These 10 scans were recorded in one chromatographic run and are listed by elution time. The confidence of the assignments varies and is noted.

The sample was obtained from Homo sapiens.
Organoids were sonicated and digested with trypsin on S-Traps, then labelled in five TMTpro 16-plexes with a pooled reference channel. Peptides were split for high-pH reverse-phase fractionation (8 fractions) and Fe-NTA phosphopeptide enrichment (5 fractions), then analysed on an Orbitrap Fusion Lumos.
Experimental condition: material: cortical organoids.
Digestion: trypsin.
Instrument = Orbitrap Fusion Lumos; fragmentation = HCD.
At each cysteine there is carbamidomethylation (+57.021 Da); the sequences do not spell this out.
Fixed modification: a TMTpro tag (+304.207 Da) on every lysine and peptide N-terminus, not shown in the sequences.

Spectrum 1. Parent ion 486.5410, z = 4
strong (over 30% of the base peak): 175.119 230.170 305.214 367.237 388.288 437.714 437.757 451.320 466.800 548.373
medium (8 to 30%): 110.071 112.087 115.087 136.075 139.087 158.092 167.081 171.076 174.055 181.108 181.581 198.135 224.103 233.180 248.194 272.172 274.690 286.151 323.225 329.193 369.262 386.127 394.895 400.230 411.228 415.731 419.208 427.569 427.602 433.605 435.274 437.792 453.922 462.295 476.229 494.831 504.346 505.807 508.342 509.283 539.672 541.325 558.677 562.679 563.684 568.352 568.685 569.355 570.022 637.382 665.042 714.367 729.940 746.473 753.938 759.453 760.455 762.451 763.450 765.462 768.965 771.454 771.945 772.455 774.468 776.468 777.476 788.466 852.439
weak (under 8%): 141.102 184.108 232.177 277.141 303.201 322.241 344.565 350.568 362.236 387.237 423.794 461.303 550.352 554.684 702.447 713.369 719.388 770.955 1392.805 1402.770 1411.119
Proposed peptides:
- KHRS(+79.97)PTPK [0.98]
Modifications: phosphorylation on S4
Theoretical neutral mass: 1942.1335 Da
Backbone bonds with an ion: 5 of 7
Precursor neutral mass: 1942.135 Da
Order taken from the database: R3-S4, P5-T6
Explained peaks: y1 = 451.32; y2 = 548.37; y2^2+ = 274.69; y4 = 746.47; b1^2+ = 369.26; b2^2+ = 437.79; b4-98^2+ = 550.35; imm. H = 110.07; imm. R-17 = 112.09; whole tag = 305.21

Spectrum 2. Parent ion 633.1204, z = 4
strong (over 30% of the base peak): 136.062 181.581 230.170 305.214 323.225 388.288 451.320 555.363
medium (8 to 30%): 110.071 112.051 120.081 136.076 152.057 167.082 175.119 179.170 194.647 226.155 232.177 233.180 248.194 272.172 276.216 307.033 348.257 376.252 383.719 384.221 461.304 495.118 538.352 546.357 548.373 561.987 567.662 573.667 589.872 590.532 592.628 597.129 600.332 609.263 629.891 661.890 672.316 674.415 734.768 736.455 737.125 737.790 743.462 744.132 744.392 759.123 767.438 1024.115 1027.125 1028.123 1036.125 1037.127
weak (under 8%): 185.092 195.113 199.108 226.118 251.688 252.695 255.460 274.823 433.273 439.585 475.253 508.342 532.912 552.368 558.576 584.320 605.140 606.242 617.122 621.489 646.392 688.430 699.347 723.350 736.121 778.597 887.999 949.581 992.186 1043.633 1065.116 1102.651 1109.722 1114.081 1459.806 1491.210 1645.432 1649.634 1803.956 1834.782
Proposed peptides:
- AGLQM(+15.99)KS(+79.97)PEKK [0.90]
Modifications: oxidation on M5 and phosphorylation on S7
Theoretical neutral mass: 2528.4544 Da
Backbone bonds with an ion: 6 of 10
Precursor neutral mass: 2528.452 Da
Order taken from the database: M5-S7, P8-K10
Explained peaks: y1 = 451.32; y4 = 1109.72; y4^2+ = 555.36; b1 = 376.25; b2 = 433.27; b3 = 546.36; b4 = 674.42; y5-98^2+ = 589.87; b7-98^2+ = 661.89; a1 = 348.26; precursor-64^4+ = 617.12; whole tag = 305.21

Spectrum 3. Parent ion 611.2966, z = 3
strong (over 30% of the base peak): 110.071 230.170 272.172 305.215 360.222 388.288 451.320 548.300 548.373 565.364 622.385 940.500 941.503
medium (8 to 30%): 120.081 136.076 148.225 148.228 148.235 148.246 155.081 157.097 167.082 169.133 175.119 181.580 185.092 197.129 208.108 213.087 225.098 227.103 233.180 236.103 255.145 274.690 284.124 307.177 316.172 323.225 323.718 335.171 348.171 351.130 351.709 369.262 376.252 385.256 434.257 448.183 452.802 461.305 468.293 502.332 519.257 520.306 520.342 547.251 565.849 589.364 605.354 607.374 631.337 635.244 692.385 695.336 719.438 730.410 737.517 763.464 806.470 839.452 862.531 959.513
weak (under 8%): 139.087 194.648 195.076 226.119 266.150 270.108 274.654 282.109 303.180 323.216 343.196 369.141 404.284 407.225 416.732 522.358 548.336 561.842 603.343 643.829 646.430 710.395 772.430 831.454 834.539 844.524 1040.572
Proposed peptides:
- ENM(+15.99)VTFSHT(+79.97)LPR [0.98]
Modifications: oxidation on M3 and phosphorylation on T9
Theoretical neutral mass: 1830.8660 Da
Backbone bonds with an ion: 6 of 11
Precursor neutral mass: 1830.868 Da
Order taken from the database: V4-T9
Explained peaks: y1 = 175.12; y2 = 272.17; y3 = 385.26; b1 = 434.26; b2 = 548.30; b3 = 695.34; y2-17 = 255.15; y4-98 = 468.29; y5-98 = 605.35; y5-98^2+ = 303.18; y6-98 = 692.39; y7-98 = 839.45; y8-98 = 940.50; b3-64 = 631.34; b4-64 = 730.41; b5-64 = 831.45; a2 = 520.31; imm. H = 110.07; imm. F = 120.08; whole tag = 305.22; y8-98 isotope = 941.50

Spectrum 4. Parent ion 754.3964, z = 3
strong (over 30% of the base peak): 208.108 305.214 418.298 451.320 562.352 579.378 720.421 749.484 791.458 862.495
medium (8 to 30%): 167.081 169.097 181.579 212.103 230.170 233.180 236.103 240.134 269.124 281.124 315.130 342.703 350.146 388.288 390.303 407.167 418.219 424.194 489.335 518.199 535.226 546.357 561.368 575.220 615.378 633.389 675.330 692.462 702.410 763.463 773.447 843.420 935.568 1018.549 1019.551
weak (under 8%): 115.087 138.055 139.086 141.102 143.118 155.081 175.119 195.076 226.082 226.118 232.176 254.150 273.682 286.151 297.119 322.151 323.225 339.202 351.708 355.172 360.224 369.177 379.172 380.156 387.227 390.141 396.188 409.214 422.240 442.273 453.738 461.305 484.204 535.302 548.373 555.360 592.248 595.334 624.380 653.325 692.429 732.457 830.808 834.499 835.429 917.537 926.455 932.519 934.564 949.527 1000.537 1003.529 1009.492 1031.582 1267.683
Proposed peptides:
- LAGSSAASS(+79.97)PNGQGLQK [0.98]
Modifications: phosphorylation on S9
Theoretical neutral mass: 2260.1710 Da
Backbone bonds with an ion: 13 of 16
Precursor neutral mass: 2260.167 Da
Order taken from the database: S9-N11, G12-Q13
Explained peaks: y1 = 451.32; y2 = 579.38; y3 = 692.46; y4 = 749.48; y6 = 934.56; b1 = 418.30; b2 = 489.34; b3 = 546.36; b4 = 633.39; b5 = 720.42; b6 = 791.46; b7 = 862.50; b8 = 949.53; y2-18 = 561.37; y2-17 = 562.35; y4-17 = 732.46; y6-17 = 917.54; y7-17 = 1031.58; b4-18 = 615.38; b5-18 = 702.41; b6-18 = 773.45; b9-98 = 1018.55; a1 = 390.30; a5 = 692.43; a6 = 763.46; a7 = 834.50; int(PN) = 212.10; int(PNG) = 269.12; whole tag = 305.21

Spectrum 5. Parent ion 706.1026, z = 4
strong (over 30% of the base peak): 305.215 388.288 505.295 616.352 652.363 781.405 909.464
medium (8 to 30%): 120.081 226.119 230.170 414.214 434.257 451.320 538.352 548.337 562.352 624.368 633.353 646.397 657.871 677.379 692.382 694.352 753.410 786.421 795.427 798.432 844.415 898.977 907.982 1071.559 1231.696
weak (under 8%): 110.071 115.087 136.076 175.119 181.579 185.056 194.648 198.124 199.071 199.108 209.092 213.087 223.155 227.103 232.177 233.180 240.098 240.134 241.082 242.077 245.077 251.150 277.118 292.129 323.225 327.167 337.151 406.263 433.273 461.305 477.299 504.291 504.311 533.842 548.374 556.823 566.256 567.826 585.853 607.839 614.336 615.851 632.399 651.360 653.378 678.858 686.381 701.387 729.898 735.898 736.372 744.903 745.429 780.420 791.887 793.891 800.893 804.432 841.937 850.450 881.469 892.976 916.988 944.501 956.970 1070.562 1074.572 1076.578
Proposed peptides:
- EAFEQPQTSST(+79.97)PPRDLDSK [0.95]
Modifications: phosphorylation on T11
Theoretical neutral mass: 2820.3828 Da
Backbone bonds with an ion: 12 of 18
Precursor neutral mass: 2820.381 Da
Order taken from the database: P6-Q7, S9-T11, P13-L16
Explained peaks: y1 = 451.32; y2 = 538.35; y3 = 653.38; y7^2+ = 567.83; y8 = 1231.70; y8^2+ = 616.35; y11^2+ = 793.89; y12^2+ = 844.42; y14^2+ = 956.97; b1 = 434.26; b2 = 505.30; b3 = 652.36; b4 = 781.41; b5 = 909.46; y8-17^2+ = 607.84; y9-98^2+ = 657.87; y10-98^2+ = 701.39; y11-98^2+ = 744.90; y12-98^2+ = 795.43; y14-98^2+ = 907.98; a1 = 406.26; a2 = 477.30; a3 = 624.37; a4 = 753.41; a5 = 881.47; int(QP-28) = 198.12; int(QP) = 226.12; int(FE) = 277.12; int(PQT) = 327.17; int(PPRDLD) = 694.35; imm. F = 120.08; whole tag = 305.22

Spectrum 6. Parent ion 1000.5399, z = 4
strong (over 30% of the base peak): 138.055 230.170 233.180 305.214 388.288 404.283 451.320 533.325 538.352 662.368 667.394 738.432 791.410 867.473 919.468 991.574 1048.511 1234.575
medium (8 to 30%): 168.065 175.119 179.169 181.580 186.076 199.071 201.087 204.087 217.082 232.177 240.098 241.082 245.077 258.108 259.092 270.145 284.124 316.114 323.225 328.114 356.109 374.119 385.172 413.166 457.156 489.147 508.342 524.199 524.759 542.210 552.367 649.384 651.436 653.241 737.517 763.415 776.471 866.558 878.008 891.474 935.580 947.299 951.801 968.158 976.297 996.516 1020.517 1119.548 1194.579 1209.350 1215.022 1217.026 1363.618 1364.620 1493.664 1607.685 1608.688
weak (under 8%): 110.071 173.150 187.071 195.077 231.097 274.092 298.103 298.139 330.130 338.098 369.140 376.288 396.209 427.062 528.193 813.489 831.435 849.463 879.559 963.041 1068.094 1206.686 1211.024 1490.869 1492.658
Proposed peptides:
- KES(+79.97)KEEETS(+79.97)IDVAGKPNEVTK [0.55]
- KES(+79.97)KEEET(+79.97)SIDVAGKPNEVTK [0.35]
Precursor neutral mass: 3998.130 Da
Explained peaks (best match): y1 = 451.32; y2 = 552.37; y3 = 651.44; y6 = 991.57; y9^2+ = 776.47; b1 = 737.52; b2 = 866.56; b3-98 = 935.58; b6-98^2+ = 813.49; b7-98^2+ = 878.01; whole tag = 305.21

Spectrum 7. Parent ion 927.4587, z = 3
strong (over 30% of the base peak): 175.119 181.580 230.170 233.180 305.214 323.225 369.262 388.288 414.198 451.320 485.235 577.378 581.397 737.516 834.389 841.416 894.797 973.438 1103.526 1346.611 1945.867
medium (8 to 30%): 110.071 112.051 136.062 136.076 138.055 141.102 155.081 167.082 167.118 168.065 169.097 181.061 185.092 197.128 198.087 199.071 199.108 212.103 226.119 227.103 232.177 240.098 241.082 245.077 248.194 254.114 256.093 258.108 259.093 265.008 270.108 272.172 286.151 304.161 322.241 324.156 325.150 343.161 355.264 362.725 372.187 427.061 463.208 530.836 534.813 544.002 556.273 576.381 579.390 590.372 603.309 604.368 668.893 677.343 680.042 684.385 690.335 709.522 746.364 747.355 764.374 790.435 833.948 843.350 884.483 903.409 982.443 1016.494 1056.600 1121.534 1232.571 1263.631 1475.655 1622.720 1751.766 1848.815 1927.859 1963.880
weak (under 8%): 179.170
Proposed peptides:
- KPPEFEGGESLS(+79.97)SGNLCQR [0.95]
- KPPEFEGGESLSS(+79.97)GNLCQR [0.05]
Modifications: phosphorylation on S12
Theoretical neutral mass: 2779.3497 Da
Backbone bonds with an ion: 11 of 18
Precursor neutral mass: 2779.354 Da
Order taken from the database: P2-E4, G7-E9, L11-S12, N15-L16, C17-Q18
Explained peaks (best match): y1 = 175.12; y3 = 463.21; y5 = 690.34; y6 = 747.36; y7 = 834.39; b1 = 737.52; b1^2+ = 369.26; b4^2+ = 530.84; b5^2+ = 604.37; b6^2+ = 668.89; b9^2+ = 790.44; b10^2+ = 833.95; y2-17 = 286.15; y8-98 = 903.41; y9-98 = 1016.49; y10-98 = 1103.53; y11-98 = 1232.57; y13-98 = 1346.61; y14-98 = 1475.66; y15-98 = 1622.72; y16-98 = 1751.77; y17-98 = 1848.82; y18-98 = 1945.87; y18-98^2+ = 973.44; a1 = 709.52; precursor-98^3+ = 894.80; int(PPE) = 324.16; int(SGNL) = 372.19; whole tag = 305.21

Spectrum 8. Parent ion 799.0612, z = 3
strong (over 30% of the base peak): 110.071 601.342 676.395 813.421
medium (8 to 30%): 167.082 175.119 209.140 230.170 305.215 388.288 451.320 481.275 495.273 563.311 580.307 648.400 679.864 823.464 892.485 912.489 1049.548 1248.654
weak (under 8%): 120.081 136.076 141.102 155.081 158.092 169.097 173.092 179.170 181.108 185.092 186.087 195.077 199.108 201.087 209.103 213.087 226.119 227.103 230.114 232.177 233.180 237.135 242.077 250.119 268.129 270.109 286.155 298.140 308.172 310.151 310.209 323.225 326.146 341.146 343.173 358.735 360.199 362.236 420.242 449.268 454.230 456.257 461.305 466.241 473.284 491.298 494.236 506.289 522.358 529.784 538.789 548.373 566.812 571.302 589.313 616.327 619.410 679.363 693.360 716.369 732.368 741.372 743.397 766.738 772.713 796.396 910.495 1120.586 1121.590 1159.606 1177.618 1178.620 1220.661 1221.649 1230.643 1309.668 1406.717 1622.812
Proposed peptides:
- GSGGLFS(+79.97)PSTAHVPDGALGQR [0.70]
- GSGGLFSPS(+79.97)TAHVPDGALGQR [0.25]
Precursor neutral mass: 2394.162 Da
Explained peaks (best match): y1 = 175.12; y3 = 360.20; y4 = 473.28; y6 = 601.34; y7 = 716.37; y8 = 813.42; y9 = 912.49; y10 = 1049.55; y11 = 1120.59; b1 = 362.24; b2 = 449.27; b3 = 506.29; b4 = 563.31; b5 = 676.40; b6 = 823.46; y1-17 = 158.09; y2-17 = 286.16; y3-17 = 343.17; y4-17 = 456.26; y8-17 = 796.40; b7-98 = 892.49; b10-98 = 1177.62; b11-98 = 1248.65; b12-98^2+ = 693.36; a5 = 648.40; int(TA-18) = 155.08; int(PS-18) = 167.08; int(TA) = 173.09; int(AH-28) = 181.11; int(PS) = 185.09; int(GQ) = 186.09; int(AH) = 209.10; int(HV-28) = 209.14; int(PD) = 213.09; int(HV) = 237.14; int(PDG) = 270.11; int(AHV) = 308.17; int(TAH) = 310.15; int(PDGA) = 341.15; int(PDGAL) = 454.23; int(PSTAH) = 494.24; imm. H = 110.07; imm. F = 120.08; whole tag = 305.22; b10-98 isotope = 1178.62

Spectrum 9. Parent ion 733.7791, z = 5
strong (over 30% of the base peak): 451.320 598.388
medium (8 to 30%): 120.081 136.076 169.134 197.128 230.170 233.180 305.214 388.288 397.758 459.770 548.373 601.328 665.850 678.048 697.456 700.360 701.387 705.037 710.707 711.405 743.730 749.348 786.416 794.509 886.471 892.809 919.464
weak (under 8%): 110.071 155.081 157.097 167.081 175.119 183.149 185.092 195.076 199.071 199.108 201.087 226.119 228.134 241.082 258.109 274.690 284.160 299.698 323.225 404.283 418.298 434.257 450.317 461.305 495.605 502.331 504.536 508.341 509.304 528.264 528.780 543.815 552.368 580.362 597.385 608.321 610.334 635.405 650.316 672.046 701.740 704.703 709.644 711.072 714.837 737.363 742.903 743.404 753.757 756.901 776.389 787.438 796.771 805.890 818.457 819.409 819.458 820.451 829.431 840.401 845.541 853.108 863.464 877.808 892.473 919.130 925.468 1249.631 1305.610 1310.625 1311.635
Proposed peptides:
- EGALSRVS(+79.97)DES(+79.97)LSKVQEAESPVFK [0.80]
- EGALSRVS(+79.97)DESLSKVQEAES(+79.97)PVFK [0.10]
Precursor neutral mass: 3663.859 Da
Explained peaks (best match): y1 = 451.32; y2 = 598.39; y2^2+ = 299.70; y3 = 697.46; y4 = 794.51; y4^2+ = 397.76; b1 = 434.26; b6^2+ = 459.77; b7^2+ = 509.30; b9^2+ = 650.32; b10^2+ = 714.84; b15^3+ = 776.39; b8-98^2+ = 543.82; b9-98^2+ = 601.33; b10-98^2+ = 665.85; b11-98^2+ = 749.35; b12-98^2+ = 805.89; int(SPV) = 284.16; imm. F = 120.08; whole tag = 305.21

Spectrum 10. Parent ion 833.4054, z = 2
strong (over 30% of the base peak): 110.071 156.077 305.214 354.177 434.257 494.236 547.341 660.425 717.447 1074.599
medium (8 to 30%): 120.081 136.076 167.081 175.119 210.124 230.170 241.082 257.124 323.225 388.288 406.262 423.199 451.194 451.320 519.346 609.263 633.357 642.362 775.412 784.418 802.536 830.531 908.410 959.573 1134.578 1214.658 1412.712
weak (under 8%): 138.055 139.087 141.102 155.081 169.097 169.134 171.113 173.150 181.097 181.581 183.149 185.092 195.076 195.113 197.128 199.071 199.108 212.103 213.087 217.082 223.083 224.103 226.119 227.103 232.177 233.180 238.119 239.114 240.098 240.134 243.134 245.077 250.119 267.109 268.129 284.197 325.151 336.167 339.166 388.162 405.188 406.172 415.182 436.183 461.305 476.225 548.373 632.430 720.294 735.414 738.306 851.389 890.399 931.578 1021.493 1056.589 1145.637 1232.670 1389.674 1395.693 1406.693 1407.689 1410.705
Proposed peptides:
- ELLGLEDAS(+79.97)PTH [0.99]
Modifications: phosphorylation on S9
Theoretical neutral mass: 1664.7983 Da
Backbone bonds with an ion: 11 of 11
Precursor neutral mass: 1664.796 Da
Order taken from the database: none
Explained peaks: y1 = 156.08; y2 = 257.12; y3 = 354.18; b1 = 434.26; b2 = 547.34; b3 = 660.43; b4 = 717.45; b5 = 830.53; b6 = 959.57; b7 = 1074.60; b8 = 1145.64; y2-18 = 239.11; y3-18 = 336.17; y4-98 = 423.20; y5-98 = 494.24; y6-98 = 609.26; y7-98 = 738.31; y8-98 = 851.39; y9-98 = 908.41; y10-98 = 1021.49; y11-98 = 1134.58; b7-18 = 1056.59; b9-98 = 1214.66; a1 = 406.26; a2 = 519.35; a3 = 632.43; a5 = 802.54; a6 = 931.58; precursor-98^2+ = 784.42; int(LG) = 171.11; int(PT-18) = 181.10; int(PT) = 199.11; int(ED-28) = 217.08; int(LE) = 243.13; int(ED) = 245.08; int(LLG) = 284.20; int(GLED) = 415.18; imm. H = 110.07; whole tag = 305.21